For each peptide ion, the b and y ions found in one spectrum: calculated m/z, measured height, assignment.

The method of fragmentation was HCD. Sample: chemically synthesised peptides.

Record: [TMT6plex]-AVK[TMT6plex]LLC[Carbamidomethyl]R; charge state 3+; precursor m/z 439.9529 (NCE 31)
mz[175.119]=5098 "y1";
mz[301.207]=1000 "b1";
mz[335.150]=400 "y2";
mz[379.270]=3301 "b3(2+)";
mz[400.276]=1100 "b2";
mz[435.812]=7598 "b4(2+)";
mz[448.234]=500 "y3";
mz[459.791]=800 "y5(2+)";
mz[492.355]=10000 "b5(2+)";
mz[509.326]=2100 "y6(2+)";
mz[561.318]=500 "y4";
mz[572.370]=5601 "b6(2+)"

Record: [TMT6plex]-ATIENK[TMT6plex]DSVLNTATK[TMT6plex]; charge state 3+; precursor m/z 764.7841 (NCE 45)
mz[301.207]=8799 "b1";
mz[376.276]=6899 "y1";
mz[402.255]=10000 "b2";
mz[477.323]=5400 "y2";
mz[515.339]=3999 "b3";
mz[548.361]=3701 "y3";
mz[558.345]=800 "b6(2+)";
mz[615.858]=7100 "b7(2+)";
mz[644.382]=5000 "b4";
mz[649.408]=2700 "y4";
mz[659.374]=3401 "b8(2+)";
mz[708.909]=1400 "b9(2+)";
mz[758.425]=2400 "b5";
mz[763.451]=2800 "y5";
mz[765.451]=900 "b10(2+)";
mz[822.472]=1000 "b11(2+)";
mz[824.985]=200 "y11(2+)";
mz[872.996]=100 "b12(2+)";
mz[876.535]=1899 "y6";
mz[889.507]=200 "y12(2+)";
mz[975.604]=500 "y7";
mz[1062.636]=900 "y8";
mz[1177.663]=300 "y9";
mz[1230.709]=1300 "b7";
mz[1317.741]=300 "b8";
mz[1416.810]=200 "b9"

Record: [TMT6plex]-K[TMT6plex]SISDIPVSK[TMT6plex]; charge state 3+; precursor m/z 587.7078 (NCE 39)
mz[294.218]=100 "b1(2+)";
mz[330.218]=500 "y4(2+)";
mz[337.734]=400 "b2(2+)";
mz[376.276]=500 "y1";
mz[394.276]=400 "b3(2+)";
mz[437.792]=300 "b4(2+)";
mz[463.308]=2000 "y2";
mz[495.305]=10000 "b5(2+)";
mz[551.847]=900 "b6(2+)";
mz[562.376]=800 "y3";
mz[600.374]=200 "b7(2+)";
mz[649.908]=100 "b8(2+)";
mz[659.429]=2400 "y4";
mz[772.513]=400 "y5";
mz[989.603]=700 "b5";
mz[1102.687]=100 "b6"

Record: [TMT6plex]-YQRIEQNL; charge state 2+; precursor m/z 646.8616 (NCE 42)
mz[132.102]=1578 "y1";
mz[246.145]=2106 "y2";
mz[374.203]=526 "y3";
mz[393.234]=10000 "b1";
mz[395.742]=789 "b4(2+)";
mz[460.264]=10000 "b5(2+)";
mz[503.246]=1316 "y4";
mz[521.292]=7368 "b2";
mz[524.293]=5000 "b6(2+)";
mz[581.314]=3684 "b7(2+)";
mz[616.330]=789 "y5";
mz[677.393]=1053 "b3";
mz[772.431]=1316 "y6";
mz[900.490]=1842 "y7";
mz[919.520]=2632 "b5";
mz[1047.578]=789 "b6"

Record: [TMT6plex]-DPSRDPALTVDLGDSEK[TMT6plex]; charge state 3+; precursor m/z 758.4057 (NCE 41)
mz[343.195]=800 "b4(2+)";
mz[345.197]=10000 "b1";
mz[376.276]=7900 "y1";
mz[400.709]=4299 "b5(2+)";
mz[484.754]=1700 "b7(2+)";
mz[505.318]=1200 "y2";
mz[541.296]=2200 "b8(2+)";
mz[591.819]=2100 "b9(2+)";
mz[592.350]=8301 "y3";
mz[698.867]=7998 "b11(2+)";
mz[707.377]=1899 "y4";
mz[737.404]=1000 "y12(2+)";
mz[764.399]=7202 "y5";
mz[800.410]=1600 "b5";
mz[841.433]=1500 "b14(2+)";
mz[877.483]=5601 "y6";
mz[965.010]=4199 "y16(2+)";
mz[992.510]=3799 "y7";
mz[1091.578]=1000 "y8";
mz[1192.626]=1000 "y9"

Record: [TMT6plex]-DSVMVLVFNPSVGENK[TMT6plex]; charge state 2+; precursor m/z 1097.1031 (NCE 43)
mz[345.197]=4800 "b1";
mz[376.276]=2600 "y1";
mz[432.229]=7300 "b2";
mz[490.319]=2400 "y2";
mz[531.298]=8301 "b3";
mz[619.361]=500 "y3";
mz[662.338]=10000 "b4";
mz[676.383]=2300 "y4";
mz[761.406]=5801 "b5";
mz[775.451]=700 "y5";
mz[862.483]=300 "y6";
mz[874.491]=3000 "b6";
mz[959.536]=1400 "y7";
mz[973.559]=900 "b7";
mz[1073.579]=200 "y8";
mz[1120.627]=100 "b8";
mz[1220.647]=100 "y9"

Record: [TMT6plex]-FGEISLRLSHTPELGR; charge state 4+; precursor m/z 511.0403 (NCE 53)
mz[175.119]=7368 "y1";
mz[232.140]=2896 "y2";
mz[286.164]=1578 "y5(2+)";
mz[345.224]=9209 "y3";
mz[377.239]=2896 "b1";
mz[434.260]=5000 "b2";
mz[474.267]=6055 "y4";
mz[516.806]=3684 "b7(2+)";
mz[563.303]=10000 "b3";
mz[571.320]=6055 "y5";
mz[616.864]=789 "b9(2+)";
mz[676.387]=2106 "b4";
mz[763.419]=2632 "b5";
mz[876.503]=789 "b6"

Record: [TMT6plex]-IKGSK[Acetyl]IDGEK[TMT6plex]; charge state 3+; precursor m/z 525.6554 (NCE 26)
mz[339.187]=100 "y4(2+)";
mz[376.276]=5498 "y1";
mz[393.258]=5200 "b5(2+)";
mz[395.729]=1100 "y5(2+)";
mz[449.800]=2400 "b6(2+)";
mz[471.349]=1200 "b2";
mz[480.782]=800 "y6(2+)";
mz[505.318]=1500 "y2";
mz[507.313]=3799 "b7(2+)";
mz[524.298]=200 "y7(2+)";
mz[528.371]=600 "b3";
mz[535.824]=400 "b8(2+)";
mz[552.809]=200 "y8(2+)";
mz[562.340]=5498 "y3";
mz[600.345]=500 "b9(2+)";
mz[615.403]=1300 "b4";
mz[677.367]=10000 "y4";
mz[785.508]=2200 "b5";
mz[790.451]=3301 "y5";
mz[898.592]=300 "b6"

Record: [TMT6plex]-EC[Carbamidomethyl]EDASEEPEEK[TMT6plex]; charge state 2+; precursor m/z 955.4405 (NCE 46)
mz[359.213]=5000 "b1";
mz[376.276]=3401 "y1";
mz[505.318]=2200 "y2";
mz[519.243]=2600 "b2";
mz[574.288]=500 "y8(2+)";
mz[634.361]=700 "y3";
mz[648.286]=2100 "b3";
mz[731.414]=3799 "y4";
mz[763.313]=10000 "b4";
mz[834.350]=2300 "b5";
mz[860.456]=500 "y5";
mz[921.382]=2100 "b6";
mz[989.499]=100 "y6";
mz[1050.425]=1500 "b7";
mz[1076.531]=200 "y7";
mz[1147.568]=200 "y8";
mz[1179.467]=500 "b8"

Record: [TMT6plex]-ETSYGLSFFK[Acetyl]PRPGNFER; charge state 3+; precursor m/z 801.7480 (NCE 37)
mz[175.119]=10000 "y1";
mz[359.213]=3401 "b1";
mz[460.260]=1700 "b2";
mz[486.754]=1600 "y8(2+)";
mz[547.292]=2300 "b3";
mz[710.356]=1300 "b4";
mz[719.347]=4800 "y6";
mz[762.391]=1100 "y12(2+)";
mz[767.377]=4800 "b5";
mz[818.933]=600 "y13(2+)";
mz[842.948]=600 "b12(2+)";
mz[847.444]=1801 "y14(2+)";
mz[880.461]=2200 "b6";
mz[919.986]=600 "b14(2+)";
mz[928.976]=1100 "y15(2+)";
mz[967.493]=3501 "b7";
mz[972.501]=2100 "y8";
mz[977.007]=900 "b15(2+)";
mz[1023.016]=3799 "y17(2+)";
mz[1114.562]=3201 "b8";
mz[1115.062]=3201 "b17(2+)";
mz[1261.630]=1300 "b9"

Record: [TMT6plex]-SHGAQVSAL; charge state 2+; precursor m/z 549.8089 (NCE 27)
mz[132.102]=349 "y1";
mz[203.139]=1047 "y2";
mz[290.171]=930 "y3";
mz[291.664]=116 "b4(2+)";
mz[355.693]=9883 "b5(2+)";
mz[389.239]=465 "y4";
mz[405.227]=10000 "b6(2+)";
mz[448.743]=8604 "b7(2+)";
mz[454.261]=581 "b2";
mz[484.262]=5000 "b8(2+)";
mz[511.283]=233 "b3";
mz[517.298]=233 "y5";
mz[582.320]=1395 "b4";
mz[710.378]=1860 "b5";
mz[809.447]=1860 "b6";
mz[896.479]=349 "b7";
mz[967.516]=116 "b8"

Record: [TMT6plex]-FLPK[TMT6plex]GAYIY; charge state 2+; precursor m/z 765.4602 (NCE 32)
mz[182.081]=100 "y1";
mz[295.165]=100 "y2";
mz[377.239]=3501 "b1";
mz[472.820]=900 "b4(2+)";
mz[490.323]=4500 "b2";
mz[501.331]=600 "b5(2+)";
mz[520.803]=100 "y7(2+)";
mz[536.850]=3401 "b6(2+)";
mz[577.345]=100 "y8(2+)";
mz[618.381]=10000 "b7(2+)";
mz[674.923]=7100 "b8(2+)";
mz[943.545]=400 "y6";
mz[1001.655]=200 "b5";
mz[1040.598]=6099 "y7";
mz[1072.692]=400 "b6";
mz[1153.682]=1801 "y8";
mz[1235.755]=300 "b7"